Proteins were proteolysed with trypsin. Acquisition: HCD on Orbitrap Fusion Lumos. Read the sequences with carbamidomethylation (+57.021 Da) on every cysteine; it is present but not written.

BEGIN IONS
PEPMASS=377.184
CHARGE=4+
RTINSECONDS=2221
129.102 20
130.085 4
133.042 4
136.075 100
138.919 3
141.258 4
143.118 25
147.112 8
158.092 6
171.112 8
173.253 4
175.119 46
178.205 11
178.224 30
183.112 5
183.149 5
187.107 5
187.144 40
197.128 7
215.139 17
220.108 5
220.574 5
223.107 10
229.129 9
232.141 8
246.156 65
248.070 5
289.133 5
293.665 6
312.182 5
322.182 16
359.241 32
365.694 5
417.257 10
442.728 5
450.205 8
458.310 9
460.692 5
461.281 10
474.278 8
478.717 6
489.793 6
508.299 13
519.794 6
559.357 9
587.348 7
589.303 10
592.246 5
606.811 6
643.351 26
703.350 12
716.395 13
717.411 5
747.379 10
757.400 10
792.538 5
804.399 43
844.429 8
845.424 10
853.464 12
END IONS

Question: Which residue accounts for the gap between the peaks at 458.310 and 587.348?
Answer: The spacing of 129.038 matches glutamate (E), whose residue mass is 129.043.

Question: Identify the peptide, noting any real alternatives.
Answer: YSCK(gg)HEEVIAR
Match probability: 99%

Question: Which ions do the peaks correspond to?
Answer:
C(cam) immonium: 133.042
Y immonium: 136.075
y1-NH3: 158.092
y1: 175.119
a2: 223.107
y2-NH3: 229.129
y2: 246.156
y3: 359.241
y4: 458.310
y5: 587.348
y6: 716.395
y7: 853.464

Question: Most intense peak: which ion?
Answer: The ion at m/z 136.075 is Y immonium, corresponding to the immonium ion of tyrosine.

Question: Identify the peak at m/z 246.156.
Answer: The peak at m/z 246.156 belongs to y2, i.e. the last 2 residues (AR), charge 1+.

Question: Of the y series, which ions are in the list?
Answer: y1, y2, y3, y4, y5, y6 and y7.

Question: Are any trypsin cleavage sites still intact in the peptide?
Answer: There are none.